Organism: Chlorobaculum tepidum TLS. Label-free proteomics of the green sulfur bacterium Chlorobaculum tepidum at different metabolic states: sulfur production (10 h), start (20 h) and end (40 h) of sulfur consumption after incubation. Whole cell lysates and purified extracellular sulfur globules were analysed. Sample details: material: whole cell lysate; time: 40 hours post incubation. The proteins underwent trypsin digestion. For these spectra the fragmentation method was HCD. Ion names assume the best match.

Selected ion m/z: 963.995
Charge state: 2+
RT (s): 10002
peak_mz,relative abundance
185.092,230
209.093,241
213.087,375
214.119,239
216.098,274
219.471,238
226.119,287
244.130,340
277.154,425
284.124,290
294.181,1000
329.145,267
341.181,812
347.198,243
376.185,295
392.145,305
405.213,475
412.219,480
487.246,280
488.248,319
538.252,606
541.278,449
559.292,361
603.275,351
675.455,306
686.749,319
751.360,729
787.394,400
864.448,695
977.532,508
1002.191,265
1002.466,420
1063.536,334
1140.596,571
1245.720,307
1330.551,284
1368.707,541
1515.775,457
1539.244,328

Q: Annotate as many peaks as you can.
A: 294.181 is y2; 341.181 is int. PDK; 751.360 is y6; 864.448 is y7; 538.252 is y4; 1140.596 is y9; 1368.707 is y11; 977.532 is y8; 412.219 is b4; 405.213 is y3-H2O; 1515.775 is y12; 541.278 is b5-H2O; 277.154 is y2-NH3; 787.394 is b7; 213.087 is int. PD; 559.292 is b5; 603.275 is int. PDKFD; 244.130 is int. DK; 488.248 is int. PDKF; 392.145 is int. DEF; 376.185 is int. FDL; 284.124 is b3; 329.145 is int. NVD; 214.119 is int. NV; 185.092 is int. PD-CO

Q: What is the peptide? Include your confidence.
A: APDKFDLYLLNVDEFK (confidence 0.99)

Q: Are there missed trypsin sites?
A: Total missed: 1 (after K4).

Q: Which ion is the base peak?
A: Ion y2 is the peak at m/z 294.181: the last 2 residues (FK), charge 1+.

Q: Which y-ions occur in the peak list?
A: y2, y4, y6, y7, y8, y9, y11 and y12.